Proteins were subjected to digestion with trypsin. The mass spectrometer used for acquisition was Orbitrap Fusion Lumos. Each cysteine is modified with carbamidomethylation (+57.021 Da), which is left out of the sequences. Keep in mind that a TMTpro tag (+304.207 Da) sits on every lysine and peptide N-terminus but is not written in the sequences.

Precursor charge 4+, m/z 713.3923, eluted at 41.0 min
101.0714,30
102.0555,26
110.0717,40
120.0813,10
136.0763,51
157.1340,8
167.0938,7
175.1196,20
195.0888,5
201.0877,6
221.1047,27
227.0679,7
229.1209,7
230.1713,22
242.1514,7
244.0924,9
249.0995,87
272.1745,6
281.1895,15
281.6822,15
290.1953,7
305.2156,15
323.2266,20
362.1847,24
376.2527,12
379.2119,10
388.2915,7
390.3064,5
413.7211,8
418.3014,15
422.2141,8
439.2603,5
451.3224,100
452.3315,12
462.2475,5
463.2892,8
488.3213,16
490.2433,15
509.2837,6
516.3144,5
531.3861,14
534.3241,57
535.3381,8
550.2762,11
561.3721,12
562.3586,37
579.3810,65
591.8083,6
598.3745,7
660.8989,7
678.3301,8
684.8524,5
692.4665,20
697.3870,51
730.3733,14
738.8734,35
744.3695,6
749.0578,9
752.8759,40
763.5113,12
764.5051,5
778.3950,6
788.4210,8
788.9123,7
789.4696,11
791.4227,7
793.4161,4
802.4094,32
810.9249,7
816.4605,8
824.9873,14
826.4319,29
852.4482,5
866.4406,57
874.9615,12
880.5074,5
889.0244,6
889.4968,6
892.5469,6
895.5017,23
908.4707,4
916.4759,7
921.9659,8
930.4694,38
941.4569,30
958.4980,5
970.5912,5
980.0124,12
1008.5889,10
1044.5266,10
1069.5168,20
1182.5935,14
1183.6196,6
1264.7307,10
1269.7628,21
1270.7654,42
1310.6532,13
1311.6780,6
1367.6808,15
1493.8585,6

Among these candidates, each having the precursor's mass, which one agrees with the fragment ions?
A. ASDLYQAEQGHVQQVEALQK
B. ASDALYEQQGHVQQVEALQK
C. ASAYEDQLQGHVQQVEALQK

C = ASAYEDQLQGHVQQVEALQK.

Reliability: almost certain, 99%
Identified fragments: 101.0714 [Q immonium], 102.0555 [E immonium], 110.0717 [H immonium], 136.0763 [Y immonium], 167.0938 [internal-GH-28], 195.0888 [internal-GH], 201.0877 [internal-EA], 229.1209 [internal-VE], 242.1514 [internal-QL], 244.0924 [internal-DQ], 281.6822 [y2-17^2], 290.1953 [y2^2], 305.2156 [whole tag], 376.2527 [b1], 422.2141 [internal-QGHV], 451.3224 [y1], 463.2892 [b2], 516.3144 [b3-18], 534.3241 [b3], 561.3721 [y2-18], 562.3586 [y2-17], 579.3810 [y2], 692.4665 [y3], 697.3870 [b4], 752.8759 [b11^2], 763.5113 [y4], 802.4094 [b12^2], 826.4319 [b5], 866.4406 [b13^2], 892.5469 [y5], 930.4694 [b14^2], 941.4569 [b6], 980.0124 [b15^2], 1044.5266 [b16^2], 1069.5168 [b7], 1182.5935 [b8], 1310.6532 [b9], 1367.6808 [b10]
Further peaks fit a co-eluting peptide: LLPAEAAPLAR, charge 2, m/z 713.44; its peaks: 175.1196 [y1], 531.3861 [b2], 598.3745 [y6], 895.5017 [y9], 970.5912 [b7], 1008.5889 [y10]